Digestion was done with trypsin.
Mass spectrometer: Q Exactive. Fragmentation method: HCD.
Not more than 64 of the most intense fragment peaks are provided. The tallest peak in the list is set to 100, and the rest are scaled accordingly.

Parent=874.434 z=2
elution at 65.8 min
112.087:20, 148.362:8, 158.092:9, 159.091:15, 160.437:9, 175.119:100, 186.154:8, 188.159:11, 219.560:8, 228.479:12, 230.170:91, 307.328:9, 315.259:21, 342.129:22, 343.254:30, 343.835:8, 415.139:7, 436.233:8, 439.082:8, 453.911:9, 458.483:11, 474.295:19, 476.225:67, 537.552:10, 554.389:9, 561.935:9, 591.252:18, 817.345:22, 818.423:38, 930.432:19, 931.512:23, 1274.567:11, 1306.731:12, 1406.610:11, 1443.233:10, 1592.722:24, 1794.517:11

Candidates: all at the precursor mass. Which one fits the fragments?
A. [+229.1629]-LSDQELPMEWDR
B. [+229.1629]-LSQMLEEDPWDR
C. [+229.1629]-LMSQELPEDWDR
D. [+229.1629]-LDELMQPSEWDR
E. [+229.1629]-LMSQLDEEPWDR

C = [+229.1629]-LMSQELPEDWDR. Count the b and y ions that match: 3 for A, 5 for B, 10 for C, 3 for D and 5 for E.

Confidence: high
Matched peaks:
175.119	y1
230.170	tag ion
476.225	y3
818.423	b5
343.254	b1
931.512	b6
817.345	y6
342.129	int. PED
315.259	a1
112.087	immonium R-NH3
930.432	y7
474.295	b2
591.252	y4
159.091	immonium W
1274.567	y10
158.092	y1-NH3